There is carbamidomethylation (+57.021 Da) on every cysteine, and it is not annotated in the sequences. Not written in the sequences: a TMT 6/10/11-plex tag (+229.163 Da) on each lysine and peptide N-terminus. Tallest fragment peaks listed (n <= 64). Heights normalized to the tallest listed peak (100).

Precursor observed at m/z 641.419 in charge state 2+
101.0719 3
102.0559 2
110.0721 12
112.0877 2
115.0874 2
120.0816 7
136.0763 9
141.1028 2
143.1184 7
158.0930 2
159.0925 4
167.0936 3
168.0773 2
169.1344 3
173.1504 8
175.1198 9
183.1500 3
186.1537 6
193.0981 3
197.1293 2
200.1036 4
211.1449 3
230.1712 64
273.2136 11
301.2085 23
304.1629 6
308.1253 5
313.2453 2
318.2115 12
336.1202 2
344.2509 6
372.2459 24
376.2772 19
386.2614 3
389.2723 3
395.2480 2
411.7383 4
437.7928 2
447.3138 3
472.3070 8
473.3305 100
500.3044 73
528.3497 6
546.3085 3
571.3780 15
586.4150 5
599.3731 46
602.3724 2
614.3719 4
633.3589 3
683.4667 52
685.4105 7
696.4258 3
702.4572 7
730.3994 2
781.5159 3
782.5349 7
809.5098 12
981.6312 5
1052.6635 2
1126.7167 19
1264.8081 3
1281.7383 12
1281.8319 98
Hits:
- AAQVPLPK 0.99
Mods: only the fixed ones | Elemental formula: C54[13C]8H106N12[15N]2O14 | Theoretical neutral mass: 1280.8222 Da | Bond coverage: 7 of 7 | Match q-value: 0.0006 | Order not fixed by the main ion series: none
Peak identities:
101.0719	immonium Q
169.1344	internal VP-CO
183.1500	internal PL-CO
197.1293	internal VP
200.1036	internal AQ
211.1449	internal PL
230.1712	whole tag
273.2136	a1
301.2085	b1
344.2509	a2
372.2459	b2
376.2772	y1
472.3070	a3
473.3305	y2
500.3044	b3
571.3780	a4
586.4150	y3
599.3731	b4
683.4667	y4
696.4258	b5
781.5159	a6
782.5349	y5
809.5098	b6
981.6312	y7
1281.8319	precursor

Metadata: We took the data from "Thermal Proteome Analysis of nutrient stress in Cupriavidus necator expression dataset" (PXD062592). Species: Cupriavidus necator H16. Cells lysed in urea or heated over a 30–100 °C gradient then lysed; tryptic digestion, TMT-10plex labelling for thermal profiling; nano-LC C18, 300 min gradient; Q Exactive positive mode, top-12 DDA HCD; MaxQuant search. The sample: strain: H16; material: cells. Digestion: trypsin. Source instrument: Q Exactive. The peak lists were processed by MaxQuant, which moves fragments of known charge to their 1+ m/z.